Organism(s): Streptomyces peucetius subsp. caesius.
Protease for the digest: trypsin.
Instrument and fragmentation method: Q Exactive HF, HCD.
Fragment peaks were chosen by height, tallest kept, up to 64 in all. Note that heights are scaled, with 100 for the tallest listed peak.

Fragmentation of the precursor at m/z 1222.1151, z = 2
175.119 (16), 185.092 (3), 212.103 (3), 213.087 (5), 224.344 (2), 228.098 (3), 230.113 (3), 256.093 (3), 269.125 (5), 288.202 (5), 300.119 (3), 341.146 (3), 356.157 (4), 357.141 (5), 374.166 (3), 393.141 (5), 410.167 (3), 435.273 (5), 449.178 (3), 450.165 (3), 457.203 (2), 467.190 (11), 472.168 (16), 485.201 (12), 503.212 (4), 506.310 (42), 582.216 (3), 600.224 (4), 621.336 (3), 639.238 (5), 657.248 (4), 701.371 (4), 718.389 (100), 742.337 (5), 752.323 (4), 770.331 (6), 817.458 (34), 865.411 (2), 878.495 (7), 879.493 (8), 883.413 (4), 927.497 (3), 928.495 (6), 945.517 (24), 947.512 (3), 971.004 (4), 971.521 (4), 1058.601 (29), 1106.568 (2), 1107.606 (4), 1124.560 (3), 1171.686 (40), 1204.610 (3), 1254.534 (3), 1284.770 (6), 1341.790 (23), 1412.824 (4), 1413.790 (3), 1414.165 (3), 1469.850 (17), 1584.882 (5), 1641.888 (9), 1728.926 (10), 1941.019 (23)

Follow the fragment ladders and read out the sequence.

A precursor at m/z 1222.1151 with charge 2+ means a neutral mass of 2442.216 Da.

y ions: C-terminus first, starting mass water plus a proton (19.018):
y1 175.119: +156.101 = R
y2 288.202: +113.083 = L/I
y3 435.273: +147.071 = F
y4 506.310: +71.037 = A
y5 621.336: +115.026 = D
y6 718.389: +97.053 = P
y7 817.458: +99.069 = V
y8 945.517: +128.059 = Q
y9 1058.601: +113.084 = L/I
y10 1171.686: +113.085 = L/I
y11 1284.770: +113.084 = L/I
y12 1341.790: +57.020 = G
y13 1412.824: +71.034 = A
y14 1469.850: +57.026 = G
y15 1584.882: +115.032 = D
y16 1641.888: +57.006 = G
y17 1728.926: +87.038 = S
y19 1941.019: +212.093 = a gap, perhaps D + P
Taking the last y ion from MH+ leaves 502.20 = a stretch that the mass alone does not identify

The b-ion series, read from the N-terminus, with a start of 1.007 (one proton):
b 230.113: +229.106 = a gap, perhaps Q + T
b 374.166: +144.053 = a gap, perhaps G + S
b 503.212: +129.046 = E

Combined: <gap 229.106><gap 144.053>E<gap 212.093>SGDGAGLLLQVPDAFLR. These steps give only the mass of each gap. Each L may be isoleucine.

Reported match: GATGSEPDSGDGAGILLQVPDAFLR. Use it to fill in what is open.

229.106: GAT, 229.106 by calculation
144.053: GS, 144.053 by calculation
212.093: PD, 212.080 by calculation
Its calculated mass is 2442.203 Da, and the precursor gives 2442.216.

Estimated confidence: very high, 99%
Assigned peaks: y1 at 175.119; y2 at 288.202; y3 at 435.273; y4 at 506.310; y5 at 621.336; y6 at 718.389; y7 at 817.458; y8 at 945.517; y9 at 1058.601; y10 at 1171.686; y11 at 1284.770; y12 at 1341.790; y13 at 1412.824; y14 at 1469.850; y15 at 1584.882; y16 at 1641.888; y17 at 1728.926; y19 at 1941.019; y19(2+) at 971.004; b3 at 230.113; b5 at 374.166; b6 at 503.212; y8-17 at 928.495; b3-18 at 212.103; b4-18 at 269.125; b5-18 at 356.157; b6-18 at 485.201; b15-18 at 1254.534; int PD-28 at 185.092; int PD at 213.087; int PDS at 300.119; int PDSG at 357.141; int PDSGD at 472.168